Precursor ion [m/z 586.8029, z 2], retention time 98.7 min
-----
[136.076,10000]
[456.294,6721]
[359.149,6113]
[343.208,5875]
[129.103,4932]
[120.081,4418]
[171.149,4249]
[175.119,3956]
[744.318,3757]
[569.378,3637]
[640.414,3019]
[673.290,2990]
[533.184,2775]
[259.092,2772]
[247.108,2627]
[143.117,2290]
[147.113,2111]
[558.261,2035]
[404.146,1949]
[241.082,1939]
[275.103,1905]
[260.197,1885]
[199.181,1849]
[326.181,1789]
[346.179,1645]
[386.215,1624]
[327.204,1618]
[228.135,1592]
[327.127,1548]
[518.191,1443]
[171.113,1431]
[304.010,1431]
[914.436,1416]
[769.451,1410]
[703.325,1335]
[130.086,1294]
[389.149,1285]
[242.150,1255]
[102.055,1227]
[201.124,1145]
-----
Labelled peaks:
102.055	immonium E
136.076	immonium Y
175.119	y1
241.082	internal EE-H2O
247.108	a2
259.092	internal EE
275.103	b2
326.181	y3-NH3
343.208	y3
404.146	b3
456.294	y4
533.184	b4
569.378	y5
640.414	y6
769.451	y7
Possible sequences: {"(pyro)-QYEEAILPAR": 0.99}
Precursor error: +3.3 ppm
Matched intensity: 48%
Cleavages seen: 7 of 9
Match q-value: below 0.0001
Protein: Phosphoribosyltransferase domain-containing protein (HCBAA847_0342, A0AAI8MLS9)
Protein positions: 105-114
Residues whose order the peaks leave open: Q1-Y2, P8-A9

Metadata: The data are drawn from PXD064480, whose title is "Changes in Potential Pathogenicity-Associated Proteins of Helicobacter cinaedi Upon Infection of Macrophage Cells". Sample species: Helicobacter cinaedi CCUG 18818 = ATCC BAA-847. Recorded for this sample: strain: ATCC BAA-847. The sample was digested using trypsin. Spectrometer: Q Exactive HF.